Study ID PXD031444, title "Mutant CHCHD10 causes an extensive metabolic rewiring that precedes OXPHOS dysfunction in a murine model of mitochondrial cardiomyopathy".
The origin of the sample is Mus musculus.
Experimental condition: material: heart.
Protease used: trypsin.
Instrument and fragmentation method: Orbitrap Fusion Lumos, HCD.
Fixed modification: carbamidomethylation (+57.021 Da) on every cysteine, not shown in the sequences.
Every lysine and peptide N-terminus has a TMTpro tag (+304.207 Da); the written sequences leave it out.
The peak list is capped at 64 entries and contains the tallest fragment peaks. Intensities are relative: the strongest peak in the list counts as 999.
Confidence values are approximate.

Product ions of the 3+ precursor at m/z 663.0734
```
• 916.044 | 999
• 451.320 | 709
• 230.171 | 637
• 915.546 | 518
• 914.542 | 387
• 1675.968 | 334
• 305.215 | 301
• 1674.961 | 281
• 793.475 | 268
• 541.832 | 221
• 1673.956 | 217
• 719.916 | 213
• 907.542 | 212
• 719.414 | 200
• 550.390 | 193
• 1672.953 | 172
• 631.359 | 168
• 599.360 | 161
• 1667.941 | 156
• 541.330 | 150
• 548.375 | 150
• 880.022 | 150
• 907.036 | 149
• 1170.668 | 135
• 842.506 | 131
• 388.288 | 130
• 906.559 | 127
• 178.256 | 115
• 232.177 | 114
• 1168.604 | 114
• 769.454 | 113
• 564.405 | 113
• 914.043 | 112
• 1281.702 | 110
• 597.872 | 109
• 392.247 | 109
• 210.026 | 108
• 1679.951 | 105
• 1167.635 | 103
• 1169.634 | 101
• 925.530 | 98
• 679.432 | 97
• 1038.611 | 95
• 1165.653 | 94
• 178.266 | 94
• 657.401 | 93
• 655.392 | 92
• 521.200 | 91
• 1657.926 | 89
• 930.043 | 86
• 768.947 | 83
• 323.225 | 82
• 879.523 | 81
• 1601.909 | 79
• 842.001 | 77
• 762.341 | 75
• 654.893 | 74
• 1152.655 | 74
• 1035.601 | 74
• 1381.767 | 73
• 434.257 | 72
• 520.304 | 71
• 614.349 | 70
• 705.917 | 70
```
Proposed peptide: SQKEINEVK
Match probability: 0.99
PTMs: only the fixed ones
Elemental formula: C69[13C]21H154N16[15N]6O26
Mass error: +2.6 ppm
Cleavages seen: 8 of 8
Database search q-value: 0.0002
Protein match: Cytoskeleton-associated protein 4 (Ckap4, Q8BMK4)
Species: Mus musculus
Order not fixed by the main ion series: none
Assigned peaks: y1 at 451.320 | y2 at 550.390 | y3 at 679.432 | y4 at 793.475 | y5 at 906.559 | y6 at 1035.601 | b1 at 392.247 | b2 at 520.304 | b4(2+) at 541.330 | b5(2+) at 597.872 | b6(2+) at 654.893 | b7(2+) at 719.414 | b8(2+) at 768.947 | prec-NH3(3+) at 657.401 | cleaved tag at 305.215 | b6(2+) iso1 at 655.392 | b7(2+) iso1 at 719.916 | b8(2+) iso1 at 769.454